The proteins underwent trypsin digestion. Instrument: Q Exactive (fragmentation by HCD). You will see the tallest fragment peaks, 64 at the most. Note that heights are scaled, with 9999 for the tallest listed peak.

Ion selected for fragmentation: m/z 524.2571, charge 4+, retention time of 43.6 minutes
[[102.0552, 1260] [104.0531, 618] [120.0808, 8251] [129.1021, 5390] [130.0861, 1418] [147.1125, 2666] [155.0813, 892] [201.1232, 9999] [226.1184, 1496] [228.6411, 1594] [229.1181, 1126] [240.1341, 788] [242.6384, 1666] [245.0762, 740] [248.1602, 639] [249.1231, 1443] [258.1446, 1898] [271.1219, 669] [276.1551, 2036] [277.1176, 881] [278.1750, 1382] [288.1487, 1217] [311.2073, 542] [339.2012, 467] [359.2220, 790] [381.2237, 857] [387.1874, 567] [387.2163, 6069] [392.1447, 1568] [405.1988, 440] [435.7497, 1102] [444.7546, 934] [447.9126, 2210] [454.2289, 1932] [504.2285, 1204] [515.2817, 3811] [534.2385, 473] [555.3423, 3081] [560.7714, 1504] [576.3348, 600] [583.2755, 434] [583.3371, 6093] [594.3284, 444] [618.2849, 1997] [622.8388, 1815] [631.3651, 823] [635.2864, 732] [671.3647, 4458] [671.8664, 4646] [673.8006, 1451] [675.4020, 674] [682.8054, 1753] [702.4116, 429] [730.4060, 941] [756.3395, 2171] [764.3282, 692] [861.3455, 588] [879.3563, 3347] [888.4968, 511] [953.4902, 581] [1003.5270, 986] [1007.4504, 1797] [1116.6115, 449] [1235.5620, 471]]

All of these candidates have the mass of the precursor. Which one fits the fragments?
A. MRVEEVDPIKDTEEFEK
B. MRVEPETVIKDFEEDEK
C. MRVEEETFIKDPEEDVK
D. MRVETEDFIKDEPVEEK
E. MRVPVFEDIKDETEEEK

MRVPVFEDIKDETEEEK, listed as E.

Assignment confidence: high, 99%
Ion assignments:
* 147.1125 = y_1
* 276.1551 = y_2
* 405.1988 = y_3
* 534.2385 = y_4
* 635.2864 = y_5
* 764.3282 = y_6
* 879.3563 = y_7
* 1007.4504 = y_8
* 504.2285 = y_8^2
* 560.7714 = y_9^2
* 1235.5620 = y_10
* 618.2849 = y_10^2
* 682.8054 = y_11^2
* 756.3395 = y_12^2
* 288.1487 = b_2
* 387.2163 = b_3
* 242.6384 = b_4^2
* 583.3371 = b_5
* 730.4060 = b_6
* 129.1021 = y_1-H2O
* 130.0861 = y_1-NH3
* 258.1446 = y_2-H2O
* 387.1874 = y_3-H2O
* 861.3455 = y_7-H2O
* 673.8006 = y_11-H2O^2
* 271.1219 = b_2-NH3
* 359.2220 = a_3
* 555.3423 = a_5
* 702.4116 = a_6
* 245.0762 = int ED
* 249.1231 = int FE-CO
* 277.1176 = int FE
* 392.1447 = int FED
* 102.0552 = imm. E
* 104.0531 = imm. M
* 120.0808 = imm. F
Further peaks fit a co-eluting peptide: DLPGALDEKELIEK, 3+, precursor 523.95. Ions: b_2 229.1181, b_5 454.2289, y_5 631.3651, y_7 888.4968, y_8 1003.5270, y_9 1116.6115